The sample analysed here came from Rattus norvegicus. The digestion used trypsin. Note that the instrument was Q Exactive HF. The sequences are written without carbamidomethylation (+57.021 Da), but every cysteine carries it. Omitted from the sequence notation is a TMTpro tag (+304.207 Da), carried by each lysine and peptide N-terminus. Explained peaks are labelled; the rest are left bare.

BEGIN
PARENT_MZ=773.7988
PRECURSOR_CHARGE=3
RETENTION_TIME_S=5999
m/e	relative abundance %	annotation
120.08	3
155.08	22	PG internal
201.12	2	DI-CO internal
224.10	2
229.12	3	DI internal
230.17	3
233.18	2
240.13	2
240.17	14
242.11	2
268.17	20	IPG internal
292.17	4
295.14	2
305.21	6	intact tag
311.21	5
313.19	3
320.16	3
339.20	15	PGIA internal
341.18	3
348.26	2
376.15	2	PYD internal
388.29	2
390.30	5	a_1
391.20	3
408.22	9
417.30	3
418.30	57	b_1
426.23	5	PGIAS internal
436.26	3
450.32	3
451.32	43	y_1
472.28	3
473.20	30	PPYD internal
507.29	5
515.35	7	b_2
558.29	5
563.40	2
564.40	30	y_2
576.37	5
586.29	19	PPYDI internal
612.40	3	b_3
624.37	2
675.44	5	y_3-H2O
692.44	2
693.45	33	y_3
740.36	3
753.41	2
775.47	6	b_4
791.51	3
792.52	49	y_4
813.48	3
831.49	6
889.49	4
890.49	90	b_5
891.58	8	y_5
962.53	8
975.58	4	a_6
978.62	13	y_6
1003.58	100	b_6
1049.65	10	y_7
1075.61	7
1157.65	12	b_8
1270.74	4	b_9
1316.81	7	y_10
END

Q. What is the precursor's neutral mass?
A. 2318.375 Da, the result of (m/z minus 1.00728) times 3.

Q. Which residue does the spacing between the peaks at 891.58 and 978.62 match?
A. Spacing 87.04 -> serine (S), residue mass 87.03.

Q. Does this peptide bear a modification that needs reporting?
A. None.

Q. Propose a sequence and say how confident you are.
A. LPPYDIPGIASVVELK
Probability correct: 99%

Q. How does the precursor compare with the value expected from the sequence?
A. The calculated m/z is 773.7988, so the error is 0.0 ppm.

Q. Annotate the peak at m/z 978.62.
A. The annotation at m/z 978.62 is y_6, which stands for the last 6 residues (SVVELK), charge 1+.